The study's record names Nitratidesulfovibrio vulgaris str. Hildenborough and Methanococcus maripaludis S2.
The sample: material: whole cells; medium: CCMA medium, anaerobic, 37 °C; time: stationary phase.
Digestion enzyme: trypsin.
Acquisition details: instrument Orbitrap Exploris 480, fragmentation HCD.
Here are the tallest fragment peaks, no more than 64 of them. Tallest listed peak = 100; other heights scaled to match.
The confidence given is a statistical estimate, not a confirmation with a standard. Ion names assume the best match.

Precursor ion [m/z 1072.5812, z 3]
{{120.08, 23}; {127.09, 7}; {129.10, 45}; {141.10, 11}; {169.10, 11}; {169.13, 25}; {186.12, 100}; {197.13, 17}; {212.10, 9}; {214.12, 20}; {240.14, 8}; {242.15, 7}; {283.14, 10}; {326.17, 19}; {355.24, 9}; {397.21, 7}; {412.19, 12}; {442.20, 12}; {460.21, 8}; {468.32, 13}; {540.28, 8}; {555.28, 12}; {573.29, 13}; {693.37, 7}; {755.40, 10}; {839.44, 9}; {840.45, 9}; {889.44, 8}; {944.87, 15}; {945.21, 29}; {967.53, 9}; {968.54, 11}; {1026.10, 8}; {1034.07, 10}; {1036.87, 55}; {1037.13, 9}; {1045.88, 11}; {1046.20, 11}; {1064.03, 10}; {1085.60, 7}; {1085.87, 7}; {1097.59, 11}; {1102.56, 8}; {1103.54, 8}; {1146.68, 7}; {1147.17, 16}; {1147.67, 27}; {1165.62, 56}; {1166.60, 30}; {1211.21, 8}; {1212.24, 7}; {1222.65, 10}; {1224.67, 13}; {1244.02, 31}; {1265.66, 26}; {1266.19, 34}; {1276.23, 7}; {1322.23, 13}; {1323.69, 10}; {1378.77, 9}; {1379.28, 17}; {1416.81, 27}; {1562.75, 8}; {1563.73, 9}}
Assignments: 1165.62 y23²⁺, 1265.66 y25²⁺, 1322.23 y26²⁺, 1378.77 y27²⁺, 460.21 b5, 573.29 b6, 129.10 y1-H2O, 186.12 y2-H2O, 1323.69 y13-NH3, 442.20 b5-H2O, 555.28 b6-H2O, 755.40 b8-H2O, 1222.65 b12-H2O, 120.08 F immonium, 1379.28 y27²⁺ isotope
ID: TGDSVLISIPEQSIAGHVAFGEGKLAYITGGK
Match confidence: low, 60%